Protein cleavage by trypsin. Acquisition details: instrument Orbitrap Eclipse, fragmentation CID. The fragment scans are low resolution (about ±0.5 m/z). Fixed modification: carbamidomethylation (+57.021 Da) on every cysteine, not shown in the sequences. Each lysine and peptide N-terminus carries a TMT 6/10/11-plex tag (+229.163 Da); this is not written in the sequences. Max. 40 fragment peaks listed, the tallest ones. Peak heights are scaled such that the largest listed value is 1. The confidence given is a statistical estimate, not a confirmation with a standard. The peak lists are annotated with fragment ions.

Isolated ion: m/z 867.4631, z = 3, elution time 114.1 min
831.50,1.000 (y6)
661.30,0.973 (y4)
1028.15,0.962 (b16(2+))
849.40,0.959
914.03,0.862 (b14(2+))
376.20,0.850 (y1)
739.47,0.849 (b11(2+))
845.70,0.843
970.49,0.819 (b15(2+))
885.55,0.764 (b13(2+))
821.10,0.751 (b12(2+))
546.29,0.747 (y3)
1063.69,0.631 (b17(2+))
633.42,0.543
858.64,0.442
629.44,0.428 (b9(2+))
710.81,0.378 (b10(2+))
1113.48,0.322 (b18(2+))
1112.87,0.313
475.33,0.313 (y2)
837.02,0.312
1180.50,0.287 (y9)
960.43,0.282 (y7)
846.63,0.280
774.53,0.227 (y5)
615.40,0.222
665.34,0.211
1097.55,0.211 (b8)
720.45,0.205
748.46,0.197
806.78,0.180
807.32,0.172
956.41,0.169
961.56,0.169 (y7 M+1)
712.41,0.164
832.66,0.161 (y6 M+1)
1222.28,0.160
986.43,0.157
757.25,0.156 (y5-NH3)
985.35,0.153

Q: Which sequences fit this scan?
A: IRADIEVACYGYEGIDAVK (99%)